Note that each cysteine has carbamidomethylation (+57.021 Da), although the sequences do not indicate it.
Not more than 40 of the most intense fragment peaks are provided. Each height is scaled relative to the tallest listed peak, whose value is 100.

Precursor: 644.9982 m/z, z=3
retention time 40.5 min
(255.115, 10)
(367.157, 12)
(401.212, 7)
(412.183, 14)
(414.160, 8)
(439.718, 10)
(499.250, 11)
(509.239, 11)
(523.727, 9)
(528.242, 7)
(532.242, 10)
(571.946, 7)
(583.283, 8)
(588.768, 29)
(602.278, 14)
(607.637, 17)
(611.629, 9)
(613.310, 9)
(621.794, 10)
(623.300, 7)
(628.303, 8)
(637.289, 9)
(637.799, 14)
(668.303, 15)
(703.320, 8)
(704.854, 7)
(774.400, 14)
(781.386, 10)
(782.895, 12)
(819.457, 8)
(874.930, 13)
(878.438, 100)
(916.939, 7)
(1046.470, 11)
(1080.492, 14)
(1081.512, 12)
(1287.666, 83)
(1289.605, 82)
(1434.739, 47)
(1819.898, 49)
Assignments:
401.212 → y3
1287.666 → y11
1434.739 → y12
874.930 → y15++
1819.898 → y16
499.250 → b5
628.303 → b6-H2O
Putative peptide: IAGQEFPDEKAFAKEPR, fairly confident, 90%
Theoretical neutral mass: 1931.9741 Da
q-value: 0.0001
Source protein: Uncharacterized lipoprotein YddW, UPF0748 family (SAMN05444388_102369, A0A1M5J3A6)
Precursor neutral mass: 1931.973 Da
Residues whose order the peaks leave open: G3-E5, P7-K14, E15-R17

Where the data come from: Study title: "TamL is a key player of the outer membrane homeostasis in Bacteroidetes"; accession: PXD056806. The sample was obtained from Flavobacterium johnsoniae. Conditions of this sample: medium: CYE medium. The protease used was trypsin. MS/MS acquired on timsTOF Pro.